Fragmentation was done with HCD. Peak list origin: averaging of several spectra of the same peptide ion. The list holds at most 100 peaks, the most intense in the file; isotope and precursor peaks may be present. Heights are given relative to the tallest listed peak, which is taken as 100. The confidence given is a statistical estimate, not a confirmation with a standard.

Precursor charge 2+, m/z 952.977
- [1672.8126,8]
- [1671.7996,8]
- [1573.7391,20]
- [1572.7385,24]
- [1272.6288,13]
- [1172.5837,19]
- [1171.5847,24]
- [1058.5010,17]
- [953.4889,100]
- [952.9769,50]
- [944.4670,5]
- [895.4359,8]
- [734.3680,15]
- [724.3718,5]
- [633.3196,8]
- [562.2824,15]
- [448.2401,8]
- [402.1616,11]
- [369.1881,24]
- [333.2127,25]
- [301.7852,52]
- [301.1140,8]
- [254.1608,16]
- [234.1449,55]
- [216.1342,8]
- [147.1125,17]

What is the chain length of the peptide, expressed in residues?
Peptide length = 17 residues.

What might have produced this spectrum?
1. RPDINQGNYLTANDVSK (prob. 99%)

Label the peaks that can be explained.
953.4889 [prec^2 M+1]; 234.1449 [y2]; 952.9769 [prec^2]; 333.2127 [y3]; 369.1881 [b3]; 1572.7385 [b14]; 1171.5847 [b10]; 1573.7391 [b14 M+1]; 1172.5837 [b10 M+1]; 147.1125 [y1]; 1058.5010 [b9]; 254.1608 [b2]; 562.2824 [y5]; 734.3680 [y7]; 1272.6288 [b11]; 402.1616 [internal TAND]; 216.1342 [y2-H2O]; 1671.7996 [b15]; 633.3196 [y6]; 895.4359 [b8]; 301.1140 [internal AND]; 448.2401 [y4]; 1672.8126 [b15 M+1]; 944.4670 [prec-NH3^2]; 724.3718 [b6]

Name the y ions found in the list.
y1, y2, y3, y4, y5, y6 and y7.

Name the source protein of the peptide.
Outer membrane protein assembly factor BamE (bamE, P0A937), residues 29 to 45.

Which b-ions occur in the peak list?
b2, b3, b6, b8, b9, b10, b11, b14 and b15.

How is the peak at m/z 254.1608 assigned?
The ion b2 accounts for m/z 254.1608: the first 2 residues (RP), charge 1+.